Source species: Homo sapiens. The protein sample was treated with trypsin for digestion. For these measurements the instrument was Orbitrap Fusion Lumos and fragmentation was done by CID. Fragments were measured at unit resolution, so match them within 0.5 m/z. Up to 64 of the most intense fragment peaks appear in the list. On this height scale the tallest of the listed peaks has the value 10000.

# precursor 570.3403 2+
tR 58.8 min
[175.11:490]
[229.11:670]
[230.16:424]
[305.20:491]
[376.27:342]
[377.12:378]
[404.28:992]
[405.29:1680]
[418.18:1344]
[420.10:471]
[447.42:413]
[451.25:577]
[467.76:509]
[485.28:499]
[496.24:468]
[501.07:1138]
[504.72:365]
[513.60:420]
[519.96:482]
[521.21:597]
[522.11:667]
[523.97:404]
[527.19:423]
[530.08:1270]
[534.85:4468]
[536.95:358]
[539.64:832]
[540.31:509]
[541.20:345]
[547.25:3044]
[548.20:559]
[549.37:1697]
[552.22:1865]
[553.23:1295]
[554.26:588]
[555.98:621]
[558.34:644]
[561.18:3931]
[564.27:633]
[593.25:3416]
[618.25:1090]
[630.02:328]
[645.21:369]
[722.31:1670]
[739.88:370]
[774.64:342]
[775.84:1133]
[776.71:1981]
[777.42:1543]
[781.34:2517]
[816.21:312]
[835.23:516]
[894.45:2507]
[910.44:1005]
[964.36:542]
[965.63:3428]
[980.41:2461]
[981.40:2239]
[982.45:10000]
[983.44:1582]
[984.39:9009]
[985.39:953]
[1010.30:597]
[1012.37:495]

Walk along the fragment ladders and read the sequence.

A neutral mass of 1138.666 Da follows from the precursor at m/z 570.3403 with charge 2+.

Stepping through the y ions from the C-terminus, beginning from water plus a proton (19.018):
y1 175.11: +156.09 = R
y ion 593.25: +418.14 = an unassigned stretch
y ion 722.31: +129.06 = E
What remains between the final y ion and the whole peptide (MH+)? 417.36 = L/I with the terminal +304.21

b ions: N-terminus first, starting mass one proton (1.007):
b1 418.18: +417.17 = L/I with the terminal +304.21
b2 547.25: +129.07 = E
b3 618.25: +71.00 = A
b4 781.34: +163.09 = Y
b5 894.45: +113.11 = L/I
b6 965.63: +71.18 = A
From the last b ion to the whole peptide (MH+, less water): 156.03 = R

The match is [+304.2071]-LEAYLAR (calculated mass 1138.667 Da). Note that the steps do not separate L from I.

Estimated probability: 0.98
Annotation: y1 (175.11), y5 (593.25), y6 (722.31), b1 (418.18), b2 (547.25), b3 (618.25), b4 (781.34), b5 (894.45), b6 (965.63), y2-NH3 (229.11), precursor-H2O^2 (561.18), b2 isotope (548.20)